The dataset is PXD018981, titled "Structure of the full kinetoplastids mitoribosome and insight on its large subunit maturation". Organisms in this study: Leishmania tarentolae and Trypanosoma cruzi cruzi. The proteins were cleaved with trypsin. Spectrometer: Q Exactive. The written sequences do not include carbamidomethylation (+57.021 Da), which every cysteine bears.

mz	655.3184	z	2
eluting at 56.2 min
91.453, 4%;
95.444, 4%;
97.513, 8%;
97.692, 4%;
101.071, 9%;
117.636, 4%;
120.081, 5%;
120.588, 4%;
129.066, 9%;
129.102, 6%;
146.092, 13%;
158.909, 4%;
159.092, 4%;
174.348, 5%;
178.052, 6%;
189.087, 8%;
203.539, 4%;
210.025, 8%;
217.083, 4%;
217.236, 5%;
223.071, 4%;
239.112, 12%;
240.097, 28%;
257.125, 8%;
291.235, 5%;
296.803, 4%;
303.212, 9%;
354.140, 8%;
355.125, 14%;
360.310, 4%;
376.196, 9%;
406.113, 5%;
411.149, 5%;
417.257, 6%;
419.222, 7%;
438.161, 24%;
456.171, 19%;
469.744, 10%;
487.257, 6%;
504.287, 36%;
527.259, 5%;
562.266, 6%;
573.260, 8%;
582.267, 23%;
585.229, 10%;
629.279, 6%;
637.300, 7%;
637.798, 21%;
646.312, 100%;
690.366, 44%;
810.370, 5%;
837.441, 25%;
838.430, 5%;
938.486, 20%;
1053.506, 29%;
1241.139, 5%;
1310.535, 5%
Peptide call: QQDTFWSNRK - 99%
Elemental formula: C57H84N18O18
Calculated mass: 1308.6211 Da
Precursor mass error: +0.9 ppm
Explained intensity: 68%
Cleavages seen: 8 of 9
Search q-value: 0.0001
Precursor neutral mass: 1308.622 Da
Ions assigned: 646.312 precursor-H2O^2+; 690.366 y5; 504.287 y4; 1053.506 y8; 240.097 b2-NH3; 837.441 y6; 582.267 b9^2+; 938.486 y7; 456.171 b4-NH3; 355.125 b3-NH3; 239.112 b2-H2O; 469.744 y7^2+; 303.212 y2; 101.071 a1; 257.125 b2; 573.260 b9-H2O^2+; 189.087 internal DT-CO; 354.140 b3-H2O; 419.222 y6^2+; 417.257 y3; 487.257 y4-NH3; 129.102 y1-H2O; 527.259 y8^2+; 120.081 imm(F); 159.092 imm(W); 217.083 internal DT